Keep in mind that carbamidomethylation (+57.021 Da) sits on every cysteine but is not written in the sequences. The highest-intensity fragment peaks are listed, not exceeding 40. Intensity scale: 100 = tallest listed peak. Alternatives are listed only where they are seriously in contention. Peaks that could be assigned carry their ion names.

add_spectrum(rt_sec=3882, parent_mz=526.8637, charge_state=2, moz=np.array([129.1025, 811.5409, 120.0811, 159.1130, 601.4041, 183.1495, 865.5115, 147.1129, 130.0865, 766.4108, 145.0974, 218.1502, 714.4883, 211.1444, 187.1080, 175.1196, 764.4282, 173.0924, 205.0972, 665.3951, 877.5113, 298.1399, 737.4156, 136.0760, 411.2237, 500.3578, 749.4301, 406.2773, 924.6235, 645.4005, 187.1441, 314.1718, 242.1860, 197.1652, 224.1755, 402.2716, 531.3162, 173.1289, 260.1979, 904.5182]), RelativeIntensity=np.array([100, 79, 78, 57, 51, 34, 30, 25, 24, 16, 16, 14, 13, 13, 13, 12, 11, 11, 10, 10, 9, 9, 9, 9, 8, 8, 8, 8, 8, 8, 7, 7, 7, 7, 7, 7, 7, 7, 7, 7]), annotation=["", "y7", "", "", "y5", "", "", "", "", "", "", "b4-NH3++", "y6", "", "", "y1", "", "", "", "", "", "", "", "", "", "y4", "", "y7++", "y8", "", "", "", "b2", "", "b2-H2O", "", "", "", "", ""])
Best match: KLPITILVR - confident
Modified residues: none
Theoretical neutral mass: 1051.7118 Da
Error: +1.0 ppm
Explained intensity: 27%
Neutral mass: 1051.713 Da

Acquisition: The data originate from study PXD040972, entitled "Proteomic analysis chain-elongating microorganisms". Sample conditions: organism: Clostridium kluyveri-dominated enrichment culture; material: cell pellet; medium: mineral medium. The protease used was trypsin. The measurements used Q Exactive as the mass spectrometer and HCD for fragmentation.